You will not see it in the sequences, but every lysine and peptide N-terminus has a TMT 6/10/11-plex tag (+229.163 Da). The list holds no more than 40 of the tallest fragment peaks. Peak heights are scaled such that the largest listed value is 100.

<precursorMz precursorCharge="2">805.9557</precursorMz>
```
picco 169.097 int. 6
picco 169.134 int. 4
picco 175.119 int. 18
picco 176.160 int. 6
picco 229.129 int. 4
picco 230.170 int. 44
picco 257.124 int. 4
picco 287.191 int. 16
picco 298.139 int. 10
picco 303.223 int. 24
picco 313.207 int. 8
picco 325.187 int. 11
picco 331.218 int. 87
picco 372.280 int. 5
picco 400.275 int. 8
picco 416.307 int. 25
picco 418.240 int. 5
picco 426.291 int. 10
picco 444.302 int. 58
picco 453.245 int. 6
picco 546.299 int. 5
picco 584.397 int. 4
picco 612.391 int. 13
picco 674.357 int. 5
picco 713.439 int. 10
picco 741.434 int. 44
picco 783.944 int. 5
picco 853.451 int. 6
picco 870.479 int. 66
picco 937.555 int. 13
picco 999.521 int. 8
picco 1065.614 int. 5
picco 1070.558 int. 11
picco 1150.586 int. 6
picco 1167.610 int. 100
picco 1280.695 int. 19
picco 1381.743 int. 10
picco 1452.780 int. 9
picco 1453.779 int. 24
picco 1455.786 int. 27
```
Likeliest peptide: TLPAEPVQQTAAR
Reliability: very high, 99%
Monoisotopic mass: 1609.8991 Da; Share of listed intensity explained: 84%; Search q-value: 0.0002; Measured neutral mass: 1609.897 Da; Order taken from the database: P6-V7, T10-A12
Fragment assignments:
169.097 → int(PA)
175.119 → y1
229.129 → y2-17
230.170 → tag ion
257.124 → int(QQ)
298.139 → int(PAE)
303.223 → a1
325.187 → int(PVQ)
331.218 → b1
416.307 → a2
418.240 → y4
426.291 → b2-18
444.302 → b2
453.245 → int(PVQQ)
546.299 → y5
584.397 → a4
612.391 → b4
674.357 → y6
713.439 → a5
741.434 → b5
853.451 → y8-17
870.479 → y8
937.555 → b7
999.521 → y9
1065.614 → b8
1070.558 → y10
1150.586 → y11-17
1167.610 → y11
1280.695 → y12

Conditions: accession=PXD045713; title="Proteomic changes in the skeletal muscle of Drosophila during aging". This one is from Drosophila melanogaster. Sample conditions: run type: fraction series; strain: w1118; material: thorax (skeletal muscle), male; mixed conditions: age 1 week and 8 weeks; fraction: 13. Proteins were subjected to digestion with trypsin. The mass spectrometer used was Orbitrap Fusion, with HCD as the fragmentation method.